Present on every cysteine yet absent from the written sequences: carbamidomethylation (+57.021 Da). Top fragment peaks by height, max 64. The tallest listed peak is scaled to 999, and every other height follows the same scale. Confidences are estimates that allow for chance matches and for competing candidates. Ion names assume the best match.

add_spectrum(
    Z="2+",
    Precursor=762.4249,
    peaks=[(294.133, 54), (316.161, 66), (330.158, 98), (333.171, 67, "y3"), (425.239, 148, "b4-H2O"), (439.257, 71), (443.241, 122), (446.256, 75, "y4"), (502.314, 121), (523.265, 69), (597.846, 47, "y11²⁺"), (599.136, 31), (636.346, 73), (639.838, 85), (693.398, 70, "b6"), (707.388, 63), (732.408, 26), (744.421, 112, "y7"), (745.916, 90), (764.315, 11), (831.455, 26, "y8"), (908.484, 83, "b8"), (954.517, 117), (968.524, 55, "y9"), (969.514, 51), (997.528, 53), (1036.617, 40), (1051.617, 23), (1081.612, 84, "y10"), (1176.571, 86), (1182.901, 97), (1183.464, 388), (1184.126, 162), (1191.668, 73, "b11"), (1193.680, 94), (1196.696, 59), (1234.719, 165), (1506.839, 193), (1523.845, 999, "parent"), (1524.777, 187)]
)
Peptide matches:
1. EVTLIHSQVALADK (99%)
Modifications: none | Error: -0.2 ppm | Matched intensity: 41% | Cleavages seen: 8 of 13 | Source protein: Ferroptosis suppressor protein 1 (AIFM2, Q9BRQ8) | Location: 169-182 | Measured neutral mass: 1522.835 Da | Residues the ladder does not order: E1-T3, V9-A10, A12-K14

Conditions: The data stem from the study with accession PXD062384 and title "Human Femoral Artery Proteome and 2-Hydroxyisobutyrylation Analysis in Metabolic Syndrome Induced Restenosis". Sampled organism(s): Homo sapiens. Proteins were subjected to digestion with trypsin. Instrument | timsTOF Pro. Peaks come from MaxQuant's processed lists, in which most multiply charged fragments are given as 1+.